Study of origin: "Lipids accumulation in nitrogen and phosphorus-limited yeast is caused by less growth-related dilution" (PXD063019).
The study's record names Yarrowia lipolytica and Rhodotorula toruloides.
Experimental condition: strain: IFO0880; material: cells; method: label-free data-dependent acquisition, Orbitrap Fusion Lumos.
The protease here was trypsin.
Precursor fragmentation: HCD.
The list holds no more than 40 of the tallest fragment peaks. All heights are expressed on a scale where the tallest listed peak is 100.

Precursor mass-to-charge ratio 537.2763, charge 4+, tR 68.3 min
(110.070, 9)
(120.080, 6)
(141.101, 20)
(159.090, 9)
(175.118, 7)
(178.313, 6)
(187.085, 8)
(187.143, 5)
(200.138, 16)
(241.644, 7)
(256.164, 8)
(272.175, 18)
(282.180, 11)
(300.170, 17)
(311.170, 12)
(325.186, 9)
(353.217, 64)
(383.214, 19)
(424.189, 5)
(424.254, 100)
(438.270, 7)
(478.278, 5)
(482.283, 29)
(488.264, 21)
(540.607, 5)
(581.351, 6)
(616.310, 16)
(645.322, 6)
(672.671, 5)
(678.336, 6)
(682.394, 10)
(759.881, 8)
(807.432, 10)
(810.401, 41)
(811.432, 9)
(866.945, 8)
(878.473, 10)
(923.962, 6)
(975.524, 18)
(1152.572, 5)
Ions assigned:
m/z 810.40: y13 2+
m/z 482.28: y4
m/z 383.21: y3
m/z 272.18: a2
m/z 300.17: b2
m/z 616.31: y15 3+
m/z 682.39: y6
m/z 110.07: immonium H
m/z 159.09: immonium W
m/z 811.43: y7
m/z 866.95: y14 2+
m/z 759.88: y12 2+
m/z 241.64: y4 2+
m/z 175.12: y1
m/z 645.32: y10 2+
m/z 923.96: y15 2+
m/z 581.35: y5
m/z 678.34: y16 3+
m/z 540.61: y13 3+
m/z 1152.57: y9
Shortlist:
1) LWNLTTQHC(+125.05)IETVVAHR (prob. 0.99)
Modifications: N-ethylmaleimide on C9 | Molecular formula: C95H148N28O27S | Error: -1.3 ppm | Stretches of unproven order: T6-Q7, C9-I10, A15-H16